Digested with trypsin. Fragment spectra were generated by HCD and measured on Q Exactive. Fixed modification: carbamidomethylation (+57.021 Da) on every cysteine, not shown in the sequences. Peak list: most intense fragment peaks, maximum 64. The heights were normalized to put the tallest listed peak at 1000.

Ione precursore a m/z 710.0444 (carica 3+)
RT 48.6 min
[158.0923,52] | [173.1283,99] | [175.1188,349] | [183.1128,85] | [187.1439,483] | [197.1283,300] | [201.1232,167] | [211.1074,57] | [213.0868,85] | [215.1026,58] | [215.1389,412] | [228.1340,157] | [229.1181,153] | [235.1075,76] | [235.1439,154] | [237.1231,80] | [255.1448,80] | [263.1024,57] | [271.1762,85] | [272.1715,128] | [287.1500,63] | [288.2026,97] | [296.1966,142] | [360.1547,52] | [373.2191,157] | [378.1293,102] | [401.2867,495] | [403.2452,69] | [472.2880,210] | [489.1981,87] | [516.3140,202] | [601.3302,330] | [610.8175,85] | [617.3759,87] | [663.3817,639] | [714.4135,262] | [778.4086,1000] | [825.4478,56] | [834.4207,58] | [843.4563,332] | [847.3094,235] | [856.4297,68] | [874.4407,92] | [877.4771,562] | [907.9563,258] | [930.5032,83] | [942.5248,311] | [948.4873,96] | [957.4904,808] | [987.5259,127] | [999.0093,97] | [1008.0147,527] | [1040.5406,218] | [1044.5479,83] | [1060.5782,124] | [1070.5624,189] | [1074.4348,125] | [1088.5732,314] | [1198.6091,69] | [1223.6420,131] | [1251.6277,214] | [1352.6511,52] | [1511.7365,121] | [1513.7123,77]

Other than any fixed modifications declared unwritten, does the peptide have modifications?
None to report.

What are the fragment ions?
175.12 y1+; 288.20 y2+; 401.29 y3+; 516.31 y4+; 663.38 y5+; 778.41 y6+; 877.48 y7+; 1040.54 y8+; 1198.61 y10+; 1511.74 y13+; 834.42 y14++; 907.96 y15++; 957.49 y16++; 1008.01 y17++; 215.14 b2+; 617.38 b5+; 930.50 b8+; 987.53 b9+; 1088.57 b10+; 1251.63 b11+; 158.09 y1-NH3+; 271.18 y2-NH3+; 948.49 y16-H2O++; 999.01 y17-H2O++; 197.13 b2-H2O+; 296.20 b3-H2O+; 1070.56 b10-H2O+; 187.14 a2+; 1060.58 a10+; 1223.64 a11+; 173.13 internal-TV-CO; 183.11 internal-TV-H2O; 201.12 internal-TV; 215.10 internal-VD; 229.12 internal-DI; 235.11 internal-DF-CO; 263.10 internal-DF; 378.13 internal-DFD; 403.25 internal-VFR

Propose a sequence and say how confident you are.
1) ITVFRPSEGTYVDFDIIR (very high, 99%)

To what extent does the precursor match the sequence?
Error +5.3 ppm vs. calculated m/z 710.0406.

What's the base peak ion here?
What appears at m/z 778.4086 is y6+, namely the last 6 residues (DFDIIR), charge 1+.

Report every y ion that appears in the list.
y1, y2, y3, y4, y5, y6, y7, y8, y10, y13, y14, y15, y16 and y17.

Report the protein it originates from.
Carboxyl-terminal protease (Cthe_1857, A3DGJ9, Acetivibrio thermocellus), residues 202 to 219.